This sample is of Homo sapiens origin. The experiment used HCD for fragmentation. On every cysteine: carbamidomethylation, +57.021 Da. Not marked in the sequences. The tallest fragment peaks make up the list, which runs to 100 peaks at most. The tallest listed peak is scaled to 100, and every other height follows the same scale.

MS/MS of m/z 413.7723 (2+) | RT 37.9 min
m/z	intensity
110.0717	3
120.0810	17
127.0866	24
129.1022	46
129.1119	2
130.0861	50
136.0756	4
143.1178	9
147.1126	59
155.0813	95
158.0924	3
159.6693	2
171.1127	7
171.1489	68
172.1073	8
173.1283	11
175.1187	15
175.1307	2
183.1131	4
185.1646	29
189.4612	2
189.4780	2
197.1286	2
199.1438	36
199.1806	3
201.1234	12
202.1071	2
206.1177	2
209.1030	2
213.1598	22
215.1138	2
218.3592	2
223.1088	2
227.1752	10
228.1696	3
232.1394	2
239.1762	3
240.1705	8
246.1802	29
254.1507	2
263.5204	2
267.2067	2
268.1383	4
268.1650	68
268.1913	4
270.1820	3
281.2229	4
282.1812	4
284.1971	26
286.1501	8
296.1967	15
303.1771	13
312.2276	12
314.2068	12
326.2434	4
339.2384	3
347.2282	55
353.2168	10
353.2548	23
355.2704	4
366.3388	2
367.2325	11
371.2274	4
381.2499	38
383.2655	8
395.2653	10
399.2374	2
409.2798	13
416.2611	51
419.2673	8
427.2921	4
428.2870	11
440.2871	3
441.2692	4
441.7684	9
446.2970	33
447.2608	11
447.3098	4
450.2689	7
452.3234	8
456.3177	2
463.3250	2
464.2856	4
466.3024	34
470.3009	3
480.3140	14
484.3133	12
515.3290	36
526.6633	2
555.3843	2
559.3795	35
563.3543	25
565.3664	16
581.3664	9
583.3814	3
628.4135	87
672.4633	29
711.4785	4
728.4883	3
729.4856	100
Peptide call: PGLLVTVK, very high, 99%
PTMs: none | Mass error: -2.8 ppm | Matched intensity: 61% | Taxon: Homo sapiens | Order not fixed by the main ion series: none
Assigned peaks: 147.1126 [y1+], 246.1802 [y2+], 347.2282 [y3+], 446.2970 [y4+], 559.3795 [y5+], 672.4633 [y6+], 729.4856 [y7+], 155.0813 [b2+], 268.1650 [b3+], 381.2499 [b4+], 480.3140 [b5+], 581.3664 [b6+], 129.1022 [y1-H2O+], 130.0861 [y1-NH3+], 228.1696 [y2-H2O+], 428.2870 [y4-H2O+], 711.4785 [y7-H2O+], 563.3543 [b6-H2O+], 127.0866 [a2+], 240.1705 [a3+], 353.2548 [a4+], 452.3234 [a5+], 143.1178 [internal GL-CO], 171.1127 [internal GL], 173.1283 [internal VT-CO], 183.1131 [internal VT-H2O], 185.1646 [internal LV-CO], 199.1806 [internal LL-CO], 201.1234 [internal VT], 213.1598 [internal LV], 227.1752 [internal LL], 284.1971 [internal GLL], 296.1967 [internal LVT-H2O], 314.2068 [internal LVT], 326.2434 [internal LLV], 383.2655 [internal GLLV], 427.2921 [internal LLVT]